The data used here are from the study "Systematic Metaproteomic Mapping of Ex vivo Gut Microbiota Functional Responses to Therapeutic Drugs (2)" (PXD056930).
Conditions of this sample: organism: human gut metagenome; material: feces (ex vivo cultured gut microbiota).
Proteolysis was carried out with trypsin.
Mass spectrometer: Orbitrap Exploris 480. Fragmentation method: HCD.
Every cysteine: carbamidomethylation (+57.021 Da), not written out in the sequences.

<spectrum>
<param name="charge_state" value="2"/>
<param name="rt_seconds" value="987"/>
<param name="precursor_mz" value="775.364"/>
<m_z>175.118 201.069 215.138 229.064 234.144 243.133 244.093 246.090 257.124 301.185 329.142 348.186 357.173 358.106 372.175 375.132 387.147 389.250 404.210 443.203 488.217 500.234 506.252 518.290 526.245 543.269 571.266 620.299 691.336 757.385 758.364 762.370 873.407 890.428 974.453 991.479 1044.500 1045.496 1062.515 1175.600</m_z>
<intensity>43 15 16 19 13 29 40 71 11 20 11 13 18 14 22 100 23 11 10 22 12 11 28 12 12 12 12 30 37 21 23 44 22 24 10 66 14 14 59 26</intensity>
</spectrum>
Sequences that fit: {"MNELATQAANGTNSK": 0.99}
Calculated mass: 1548.7202 Da; Bond coverage: 11 of 14; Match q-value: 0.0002; Neutral mass: 1548.713 Da; Order not shown by the fragments: M1-N2, G11-T12, S14-K15
Peak annotations:
internal EL-28: 215.138
b2-17: 229.064
y2: 234.144
internal EL: 243.133
internal NE: 244.093
b2: 246.090
internal AAN: 257.124
y3: 348.186
internal NEL: 357.173
b3-17: 358.106
b3: 375.132
b4: 488.217
y5: 506.252
y6: 620.299
y7: 691.336
y8: 762.370
y9-17: 873.407
y9: 890.428
y10-17: 974.453
y10: 991.479
y11-18: 1044.500
y11-17: 1045.496
y11: 1062.515
y12: 1175.600